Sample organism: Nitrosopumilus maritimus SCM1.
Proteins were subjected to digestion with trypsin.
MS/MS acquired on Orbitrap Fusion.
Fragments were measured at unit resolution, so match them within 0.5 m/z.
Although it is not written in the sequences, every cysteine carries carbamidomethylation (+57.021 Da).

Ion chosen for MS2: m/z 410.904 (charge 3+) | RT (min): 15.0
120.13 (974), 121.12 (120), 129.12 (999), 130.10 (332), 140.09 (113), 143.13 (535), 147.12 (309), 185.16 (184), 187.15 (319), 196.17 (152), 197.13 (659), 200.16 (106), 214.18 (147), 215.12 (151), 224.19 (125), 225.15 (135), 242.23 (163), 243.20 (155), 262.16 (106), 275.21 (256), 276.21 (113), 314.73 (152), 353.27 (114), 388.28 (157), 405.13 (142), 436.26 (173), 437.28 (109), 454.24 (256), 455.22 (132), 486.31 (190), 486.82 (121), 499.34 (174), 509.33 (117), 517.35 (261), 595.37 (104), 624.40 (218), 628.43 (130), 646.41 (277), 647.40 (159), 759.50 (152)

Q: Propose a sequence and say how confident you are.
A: QIETLEELKK
Reliability: 0.99

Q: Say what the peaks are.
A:
| m/z | ion |
|---|---|
| 129.12 | y1-H2O |
| 147.12 | y1 |
| 646.41 | y5 |
| 517.35 | y4 |
| 454.24 | b4-H2O |
| 275.21 | y2 |
| 499.34 | y4-H2O |
| 242.23 | b2 |
| 388.28 | y3 |
| 759.50 | y6 |
| 214.18 | a2 |
| 405.13 | prec-H2O+++ |
| 225.15 | b2-NH3 |
| 224.19 | b2-H2O |
| 353.27 | b3-H2O |

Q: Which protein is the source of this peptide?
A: NAD kinase (nadK, A9A5D7), residues 55 to 64.

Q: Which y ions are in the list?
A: y1, y2, y3, y4, y5 and y6.